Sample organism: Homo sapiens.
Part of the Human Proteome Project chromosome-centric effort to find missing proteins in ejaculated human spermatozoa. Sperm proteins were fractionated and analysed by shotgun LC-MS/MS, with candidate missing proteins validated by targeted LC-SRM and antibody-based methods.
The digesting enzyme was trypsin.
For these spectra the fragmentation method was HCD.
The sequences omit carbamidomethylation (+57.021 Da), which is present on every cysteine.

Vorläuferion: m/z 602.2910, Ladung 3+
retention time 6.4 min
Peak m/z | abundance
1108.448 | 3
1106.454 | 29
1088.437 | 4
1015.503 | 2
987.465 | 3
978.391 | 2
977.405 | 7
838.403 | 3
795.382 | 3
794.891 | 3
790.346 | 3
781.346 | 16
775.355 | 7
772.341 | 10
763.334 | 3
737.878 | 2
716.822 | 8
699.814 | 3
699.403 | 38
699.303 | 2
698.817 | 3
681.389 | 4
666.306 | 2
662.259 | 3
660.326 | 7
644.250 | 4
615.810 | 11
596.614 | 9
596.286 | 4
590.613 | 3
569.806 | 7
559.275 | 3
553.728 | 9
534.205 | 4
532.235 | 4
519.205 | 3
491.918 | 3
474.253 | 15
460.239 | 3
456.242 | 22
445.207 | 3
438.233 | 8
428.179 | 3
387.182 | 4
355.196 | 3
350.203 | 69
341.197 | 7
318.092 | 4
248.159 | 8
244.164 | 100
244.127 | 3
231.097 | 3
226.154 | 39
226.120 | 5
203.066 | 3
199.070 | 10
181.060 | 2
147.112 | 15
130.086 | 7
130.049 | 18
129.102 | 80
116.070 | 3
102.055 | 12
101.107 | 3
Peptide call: (ac)-SSDDKSKSNDPKTEPK
Confidence: near certain
Calculated monoisotopic mass: 1803.8487 Da
Intensity explained: 85%
Protein: Late cornified envelope-like proline-rich protein 1 (LELP1, Q5T871)
Species: Homo sapiens
Fragment matches: 147.112: y(1), 244.164: y(2), 474.253: y(4), 699.403: y(6), 350.203: y(6)++, 1015.503: y(9), 615.810: y(11)++, 491.918: y(13)+++, 794.891: y(14)++, 838.403: y(15)++, 559.275: y(15)+++, 130.049: b(1), 662.259: b(6), 790.346: b(7), 1106.454: b(10), 553.728: b(10)++, 666.306: b(12)++, 716.822: b(13)++, 781.346: b(14)++, 129.102: y(1)-H2O, 130.086: y(1)-NH3, 226.154: y(2)-H2O, 355.196: y(3)-H2O, 456.242: y(4)-H2O, 681.389: y(6)-H2O, 341.197: y(6)-H2O++, 199.070: b(2)-H2O, 644.250: b(6)-H2O, 772.341: b(7)-H2O, 1088.437: b(10)-H2O, 102.055: a(1), 596.286: precursor-H2O+++, 596.614: precursor-NH3+++, 203.066: internal SD, 231.097: internal TE, 244.127: internal DK, 318.092: internal SDD, 101.107: immonium K